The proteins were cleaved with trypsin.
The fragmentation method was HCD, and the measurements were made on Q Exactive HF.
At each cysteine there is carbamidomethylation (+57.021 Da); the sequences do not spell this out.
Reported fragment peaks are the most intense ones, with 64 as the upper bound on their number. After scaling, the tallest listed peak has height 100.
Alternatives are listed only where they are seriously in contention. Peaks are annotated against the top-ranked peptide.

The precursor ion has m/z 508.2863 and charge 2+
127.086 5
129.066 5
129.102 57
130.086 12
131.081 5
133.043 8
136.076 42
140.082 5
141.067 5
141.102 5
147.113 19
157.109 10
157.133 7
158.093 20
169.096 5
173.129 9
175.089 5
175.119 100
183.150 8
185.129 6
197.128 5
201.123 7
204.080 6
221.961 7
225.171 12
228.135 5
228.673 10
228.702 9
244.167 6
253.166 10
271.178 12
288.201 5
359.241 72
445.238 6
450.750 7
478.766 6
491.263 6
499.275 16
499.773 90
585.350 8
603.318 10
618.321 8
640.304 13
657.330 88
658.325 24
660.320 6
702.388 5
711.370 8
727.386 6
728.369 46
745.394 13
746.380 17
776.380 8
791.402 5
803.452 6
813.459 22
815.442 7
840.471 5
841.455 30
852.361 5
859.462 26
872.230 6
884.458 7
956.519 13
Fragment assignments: 175.119 (y1+ +R), 288.201 (y2+ +L), 359.241 (y3+ +A), 618.321 (y6+ +SGD), 746.380 (y7+ +Q), 859.462 (y8+ +L), 657.330 (b6+), 728.369 (b7+ +A), 841.455 (b8+ +L), 157.109 (y1-H2O+), 158.093 (y1-NH3+), 271.178 (y2-NH3+), 253.166 (b2-NH3+), 640.304 (b6-NH3+), 813.459 (a8+), 499.773 (parent-NH3++), 157.133 (internal AL-CO), 185.129 (internal AL)
First choice: RLQSGDALR (prob. 0.99)
Mods: none
Elemental formula: C41H74N16O14
Calculated monoisotopic mass: 1014.5570 Da
Precursor mass error: +1.0 ppm
Explained intensity: 57%
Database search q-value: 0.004
Termini: one end was not made by the enzyme
Order not shown by the fragments: S4-D6